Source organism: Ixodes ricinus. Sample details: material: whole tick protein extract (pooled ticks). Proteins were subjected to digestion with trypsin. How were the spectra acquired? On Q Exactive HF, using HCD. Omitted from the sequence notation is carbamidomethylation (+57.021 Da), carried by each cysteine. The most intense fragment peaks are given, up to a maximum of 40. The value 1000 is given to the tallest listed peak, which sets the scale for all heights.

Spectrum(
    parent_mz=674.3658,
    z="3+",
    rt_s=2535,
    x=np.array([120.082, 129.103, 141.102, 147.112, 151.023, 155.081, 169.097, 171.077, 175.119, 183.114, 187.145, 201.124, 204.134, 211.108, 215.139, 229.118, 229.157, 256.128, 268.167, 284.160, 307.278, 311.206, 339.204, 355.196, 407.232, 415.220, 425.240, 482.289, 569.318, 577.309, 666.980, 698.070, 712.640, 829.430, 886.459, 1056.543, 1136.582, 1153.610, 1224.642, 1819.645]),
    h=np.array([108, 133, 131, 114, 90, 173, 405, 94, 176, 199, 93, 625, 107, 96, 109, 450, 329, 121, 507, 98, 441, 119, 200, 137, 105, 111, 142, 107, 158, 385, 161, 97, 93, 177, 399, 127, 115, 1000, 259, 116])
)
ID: EVITSPAVAPGIGPYSHAVR
Match confidence: 90%
PTMs: none
Theoretical neutral mass: 2020.0742 Da
Fragment matches:
* 141.102 = int. PA-CO
* 155.081 = int. PG
* 169.097 = int. PA
* 175.119 = y(1)
* 187.145 = int. IT-CO
* 201.124 = a(2)
* 211.108 = b(2)-H2O
* 215.139 = int. IT
* 229.118 = b(2)
* 256.128 = int. SPA
* 268.167 = int. PAV
* 339.204 = int. PAVA
* 355.196 = int. SPAV
* 415.220 = y(7)++
* 425.240 = b(4)-H2O
* 482.289 = y(4)
* 569.318 = y(5)
* 577.309 = y(11)++
* 829.430 = y(7)
* 886.459 = y(8)
* 1056.543 = y(10)
* 1136.582 = y(11)-NH3
* 1153.610 = y(11)
* 1224.642 = y(12)